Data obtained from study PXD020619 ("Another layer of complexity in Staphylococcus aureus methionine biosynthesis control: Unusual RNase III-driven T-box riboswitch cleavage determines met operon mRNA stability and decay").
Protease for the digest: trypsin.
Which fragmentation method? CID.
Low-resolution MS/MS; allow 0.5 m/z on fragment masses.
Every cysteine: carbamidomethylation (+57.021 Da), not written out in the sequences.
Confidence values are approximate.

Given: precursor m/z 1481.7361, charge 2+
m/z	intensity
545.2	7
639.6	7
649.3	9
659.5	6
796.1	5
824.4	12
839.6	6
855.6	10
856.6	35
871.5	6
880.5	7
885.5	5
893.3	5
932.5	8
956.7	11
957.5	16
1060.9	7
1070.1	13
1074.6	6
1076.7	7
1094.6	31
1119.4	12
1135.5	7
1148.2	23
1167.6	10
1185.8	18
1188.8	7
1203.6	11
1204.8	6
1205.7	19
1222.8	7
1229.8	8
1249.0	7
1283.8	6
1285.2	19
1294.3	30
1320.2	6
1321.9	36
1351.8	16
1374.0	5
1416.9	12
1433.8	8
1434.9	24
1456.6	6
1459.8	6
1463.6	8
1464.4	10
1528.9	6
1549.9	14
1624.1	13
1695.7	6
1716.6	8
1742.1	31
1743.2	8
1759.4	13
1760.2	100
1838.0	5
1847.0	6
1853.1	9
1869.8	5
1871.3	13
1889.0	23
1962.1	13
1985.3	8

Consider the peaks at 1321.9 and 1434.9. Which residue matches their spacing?
Delta = 113.0; match: leucine or isoleucine (L/I) (residue mass 113.1).

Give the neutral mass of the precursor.
The m/z less the proton mass (1.00728), all multiplied by 2, is 2961.458 Da.

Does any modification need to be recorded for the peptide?
Yep: a heavy SILAC label on K25.

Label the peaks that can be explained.
y4 545.2
y7 856.6
y8 957.5
y9 1094.6
y10 1222.8
y11 1321.9
y12 1434.9
y13 1549.9
y15 1760.2
y15++ 880.5
y16 1889.0
y18++ 1070.1
y20++ 1148.2
y21++ 1229.8
y22++ 1294.3
y23++ 1351.8
b7 824.4
b9 1074.6
b10 1203.6
b13 1528.9
y7-NH3 839.6
y9-H2O 1076.7
y10-NH3 1205.7
y12-H2O 1416.9
y22-H2O++ 1285.2
b8-H2O 893.3
b10-H2O 1185.8

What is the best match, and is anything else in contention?
* FLDEYGVSYEPIDIVQHTPTINEFK(+8) | confident

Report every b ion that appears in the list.
b7, b9, b10 and b13.